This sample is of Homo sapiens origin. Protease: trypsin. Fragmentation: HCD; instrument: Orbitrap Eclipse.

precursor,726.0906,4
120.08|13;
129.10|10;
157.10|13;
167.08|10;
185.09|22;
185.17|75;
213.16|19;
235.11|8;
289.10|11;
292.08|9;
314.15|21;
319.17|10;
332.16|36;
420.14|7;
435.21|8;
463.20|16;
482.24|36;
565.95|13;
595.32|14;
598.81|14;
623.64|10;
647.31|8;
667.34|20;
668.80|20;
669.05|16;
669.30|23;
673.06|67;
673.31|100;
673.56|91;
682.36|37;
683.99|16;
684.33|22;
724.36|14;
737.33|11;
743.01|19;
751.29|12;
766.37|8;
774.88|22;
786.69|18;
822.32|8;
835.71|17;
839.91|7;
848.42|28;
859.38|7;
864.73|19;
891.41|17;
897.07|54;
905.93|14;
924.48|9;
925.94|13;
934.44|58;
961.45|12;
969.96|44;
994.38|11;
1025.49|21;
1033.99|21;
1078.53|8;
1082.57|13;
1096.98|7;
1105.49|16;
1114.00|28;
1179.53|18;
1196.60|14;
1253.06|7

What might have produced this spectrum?
1. VIPSFMC[Carbamidomethyl]QAGDFTNHNGTGGKSIYGSR, probability 99%

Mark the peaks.
120.08: imm F
157.10: PS-CO internal
167.08: PS-H2O internal
185.09: PS internal
185.17: a2
213.16: b2
235.11: SF internal
289.10: C[Carbamidomethyl]Q internal
292.08: MC[Carbamidomethyl] internal
314.15: PSF-H2O internal
319.17: y3
332.16: PSF internal
463.20: PSFM internal
482.24: y4
565.95: y16+++
595.32: y5
598.81: y12++
667.34: y13++
673.06: y25++++
673.31: y25++++ 13C
673.56: y25++++ 13C2
682.36: y6
724.36: y14++
743.01: y21+++
751.29: PSFMC[Carbamidomethyl]Q internal
766.37: y15-NH3++
774.88: y15++
786.69: y22+++
835.71: y23+++
839.91: y16-NH3++
848.42: y16++
864.73: y24+++
897.07: y25+++
905.93: y17++
924.48: y9
925.94: y18-NH3++
934.44: y18++
961.45: y19-NH3++
969.96: y19++
1025.49: y20-NH3++
1033.99: y20++
1082.57: y11
1105.49: y21-NH3++
1114.00: y21++
1179.53: y22++
1196.60: y12
1253.06: y23++